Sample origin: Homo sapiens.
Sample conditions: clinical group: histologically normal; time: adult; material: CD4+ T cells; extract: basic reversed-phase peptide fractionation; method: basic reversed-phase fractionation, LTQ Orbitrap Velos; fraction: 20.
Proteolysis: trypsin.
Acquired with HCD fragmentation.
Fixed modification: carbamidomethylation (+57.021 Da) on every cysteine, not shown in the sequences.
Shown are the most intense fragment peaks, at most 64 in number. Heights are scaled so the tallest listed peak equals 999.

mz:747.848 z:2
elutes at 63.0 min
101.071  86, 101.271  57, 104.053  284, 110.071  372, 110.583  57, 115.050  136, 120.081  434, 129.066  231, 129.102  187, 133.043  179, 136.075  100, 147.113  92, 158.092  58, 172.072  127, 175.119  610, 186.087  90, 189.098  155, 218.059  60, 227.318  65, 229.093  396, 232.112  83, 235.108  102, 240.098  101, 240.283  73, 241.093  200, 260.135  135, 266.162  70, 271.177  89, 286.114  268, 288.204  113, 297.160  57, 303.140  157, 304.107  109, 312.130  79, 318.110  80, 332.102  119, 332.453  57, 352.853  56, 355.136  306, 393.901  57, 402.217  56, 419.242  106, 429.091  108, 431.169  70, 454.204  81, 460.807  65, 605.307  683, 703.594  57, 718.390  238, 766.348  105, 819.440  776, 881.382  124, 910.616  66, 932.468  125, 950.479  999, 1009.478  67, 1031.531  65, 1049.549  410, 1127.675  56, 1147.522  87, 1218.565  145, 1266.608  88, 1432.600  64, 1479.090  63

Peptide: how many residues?
14 residues.

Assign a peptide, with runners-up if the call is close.
(+43.01)-AGGGCVMTIGEMLR
Certainty: 99%

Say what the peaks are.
{"175.119": "y1", "288.204": "y2", "419.242": "y3", "605.307": "y5", "718.390": "y6", "819.440": "y7", "950.479": "y8", "1049.549": "y9", "1266.608": "y11", "115.050": "b1", "172.072": "b2", "229.093": "b3", "286.114": "b4", "158.092": "y1-NH3", "271.177": "y2-NH3", "402.217": "y3-NH3", "932.468": "y8-H2O", "1031.531": "y9-H2O", "218.059": "internal GC", "318.110": "internal GEM", "332.102": "internal GGGC", "104.053": "immonium M", "133.043": "immonium C(cam)"}

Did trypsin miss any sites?
It has none.

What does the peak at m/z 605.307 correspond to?
The peak at m/z 605.307 is the ion y5, which here means the last 5 residues (GEMLR), charge 1+.

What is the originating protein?
Pre-mRNA-splicing factor 38B (PRPF38B, Q5VTL8), residues 192 to 205.

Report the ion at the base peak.
The peak at m/z 950.479 is assigned to y8, which represents the last 8 residues (MTIGEMLR), charge 1+.